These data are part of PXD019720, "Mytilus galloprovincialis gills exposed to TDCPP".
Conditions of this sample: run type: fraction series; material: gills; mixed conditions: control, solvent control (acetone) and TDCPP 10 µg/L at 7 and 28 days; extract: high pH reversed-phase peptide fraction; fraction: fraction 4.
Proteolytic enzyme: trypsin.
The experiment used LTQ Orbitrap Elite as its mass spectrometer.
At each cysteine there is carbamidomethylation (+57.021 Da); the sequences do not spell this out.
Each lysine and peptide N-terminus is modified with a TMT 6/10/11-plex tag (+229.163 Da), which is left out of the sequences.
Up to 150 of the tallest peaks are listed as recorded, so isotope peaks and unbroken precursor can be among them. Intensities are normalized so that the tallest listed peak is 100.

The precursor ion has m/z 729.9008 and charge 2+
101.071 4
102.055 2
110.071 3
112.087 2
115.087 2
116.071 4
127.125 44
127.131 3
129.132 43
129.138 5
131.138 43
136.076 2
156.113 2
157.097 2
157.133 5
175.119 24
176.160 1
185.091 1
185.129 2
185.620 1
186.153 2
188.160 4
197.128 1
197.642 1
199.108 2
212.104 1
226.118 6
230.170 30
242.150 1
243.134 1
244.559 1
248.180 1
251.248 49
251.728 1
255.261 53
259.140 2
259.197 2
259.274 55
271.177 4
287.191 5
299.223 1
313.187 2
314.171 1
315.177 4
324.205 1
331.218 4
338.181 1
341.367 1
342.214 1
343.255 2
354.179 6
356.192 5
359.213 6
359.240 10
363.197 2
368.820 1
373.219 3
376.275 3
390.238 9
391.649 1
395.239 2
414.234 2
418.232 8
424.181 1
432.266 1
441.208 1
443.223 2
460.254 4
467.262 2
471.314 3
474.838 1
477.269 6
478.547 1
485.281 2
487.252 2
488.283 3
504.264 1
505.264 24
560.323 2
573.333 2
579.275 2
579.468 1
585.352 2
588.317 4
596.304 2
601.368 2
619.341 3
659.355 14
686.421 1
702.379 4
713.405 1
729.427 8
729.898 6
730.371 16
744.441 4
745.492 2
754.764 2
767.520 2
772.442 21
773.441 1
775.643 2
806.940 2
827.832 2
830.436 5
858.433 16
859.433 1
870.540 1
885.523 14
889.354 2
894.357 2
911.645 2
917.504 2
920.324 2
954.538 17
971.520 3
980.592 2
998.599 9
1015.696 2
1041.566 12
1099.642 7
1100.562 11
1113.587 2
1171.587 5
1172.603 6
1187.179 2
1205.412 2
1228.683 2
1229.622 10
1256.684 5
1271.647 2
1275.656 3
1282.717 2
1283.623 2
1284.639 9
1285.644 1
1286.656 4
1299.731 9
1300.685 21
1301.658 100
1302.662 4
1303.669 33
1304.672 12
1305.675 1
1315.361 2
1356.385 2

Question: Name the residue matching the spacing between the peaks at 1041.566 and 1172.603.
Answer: Difference 131.037, in line with methionine (M) (residue mass 131.040).

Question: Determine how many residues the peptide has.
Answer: The peptide has 11 residues.

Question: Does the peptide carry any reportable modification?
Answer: No reportable modification.

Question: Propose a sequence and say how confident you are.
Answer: {"GMSPQQLEAIR": 0.99}

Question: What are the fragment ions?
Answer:
ion	m/z
y1	175.119
y3	359.240
y4	488.283
y5	601.368
y8	954.538
y9	1041.566
y10	1172.603
b1	287.191
b2	418.232
b3	505.264
b6	858.433
b7	971.520
b8	1100.562
b9	1171.587
y2-NH3	271.177
y3-NH3	342.214
b3-H2O	487.252
a1	259.197
a2	390.238
a3	477.269
a6	830.436
precursor(2+)	729.898
LEA internal	314.171
PQQ internal	354.179
SPQQ internal	441.208
PQQL internal	467.262
PQQLE internal	596.304
Q immonium	101.071
E immonium	102.055
R-NH3 immonium	112.087
whole tag	230.170
reporter	127.125
reporter	127.131
reporter	129.132
reporter	129.138
reporter	131.138
b6 13C	859.433

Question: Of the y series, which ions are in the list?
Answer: y1, y3, y4, y5, y8, y9 and y10.

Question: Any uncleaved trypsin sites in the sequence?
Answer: None were missed.

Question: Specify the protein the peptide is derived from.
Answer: RIB43A-like with coiled-coils protein 2 (MGAL_10B031858, A0A8B6FBZ7), residues 276 to 286.